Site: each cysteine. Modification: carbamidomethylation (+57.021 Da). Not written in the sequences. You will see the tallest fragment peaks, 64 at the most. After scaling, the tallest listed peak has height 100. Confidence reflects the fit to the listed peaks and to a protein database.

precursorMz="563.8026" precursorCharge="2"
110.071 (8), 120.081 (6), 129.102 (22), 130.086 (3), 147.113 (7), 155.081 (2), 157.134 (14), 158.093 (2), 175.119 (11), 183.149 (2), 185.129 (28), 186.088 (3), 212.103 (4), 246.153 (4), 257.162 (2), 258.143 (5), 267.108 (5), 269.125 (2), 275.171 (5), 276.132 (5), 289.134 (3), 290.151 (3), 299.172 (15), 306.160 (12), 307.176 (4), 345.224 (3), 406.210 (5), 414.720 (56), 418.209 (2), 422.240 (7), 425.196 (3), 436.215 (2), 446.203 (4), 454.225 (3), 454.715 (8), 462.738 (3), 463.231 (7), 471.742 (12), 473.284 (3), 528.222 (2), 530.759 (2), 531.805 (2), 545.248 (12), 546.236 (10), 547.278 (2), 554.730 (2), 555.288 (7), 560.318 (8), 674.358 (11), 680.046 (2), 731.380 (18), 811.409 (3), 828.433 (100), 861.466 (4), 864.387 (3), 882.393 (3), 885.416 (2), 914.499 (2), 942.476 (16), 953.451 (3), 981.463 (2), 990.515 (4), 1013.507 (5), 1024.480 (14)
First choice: LANPGNSQVAR
Certainty: near certain, 99%
Molecular formula: C46H79N17O16; Precursor error: +1.4 ppm; Explained intensity: 64%; Cleavages seen: 10 of 10; Source protein: Importin subunit beta-1 (Kpnb1, P70168); Residues: 44-54; Organism: Mus musculus; Residues whose order the peaks leave open: none
Matched peaks:
110.071 (8) "?", 120.081 (6) "?", 129.102 (22) "?", 130.086 (3) "?", 147.113 (7) "?", 155.081 (2) "int PG", 157.134 (14) "a2", 158.093 (2) "y1-NH3", 175.119 (11) "y1", 183.149 (2) "?", 185.129 (28) "b2", 186.088 (3) "int AN", 212.103 (4) "int NP", 246.153 (4) "y2", 257.162 (2) "?", 258.143 (5) "?", 267.108 (5) "?", 269.125 (2) "int NPG", 275.171 (5) "?", 276.132 (5) "?", 289.134 (3) "?", 290.151 (3) "?", 299.172 (15) "b3", 306.160 (12) "?", 307.176 (4) "?", 345.224 (3) "y3", 406.210 (5) "y8-NH3^2+", 414.720 (56) "y8^2+", 418.209 (2) "?", 422.240 (7) "?", 425.196 (3) "?", 436.215 (2) "b5-NH3", 446.203 (4) "?", 454.225 (3) "?", 454.715 (8) "?", 462.738 (3) "y9-H2O^2+", 463.231 (7) "y9-NH3^2+", 471.742 (12) "y9^2+", 473.284 (3) "y4", 528.222 (2) "?", 530.759 (2) "?", 531.805 (2) "?", 545.248 (12) "?", 546.236 (10) "?", 547.278 (2) "?", 554.730 (2) "?", 555.288 (7) "parent-NH3^2+", 560.318 (8) "y5", 674.358 (11) "y6", 680.046 (2) "?", 731.380 (18) "y7", 811.409 (3) "y8-NH3", 828.433 (100) "y8", 861.466 (4) "?", 864.387 (3) "?", 882.393 (3) "?", 885.416 (2) "?", 914.499 (2) "?", 942.476 (16) "y9", 953.451 (3) "?", 981.463 (2) "?", 990.515 (4) "?", 1013.507 (5) "y10", 1024.480 (14) "?"

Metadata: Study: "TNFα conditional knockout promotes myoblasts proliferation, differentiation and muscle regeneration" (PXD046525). Material from Mus musculus was analysed. Conditions of this sample: material: primary myoblasts; genotype: floxed control (Tnf flox); time: 2 days differentiation; extract: cytoplasmic protein fraction. Digestion protease: trypsin. For these measurements the instrument was Orbitrap Exploris 480 and fragmentation was done by HCD.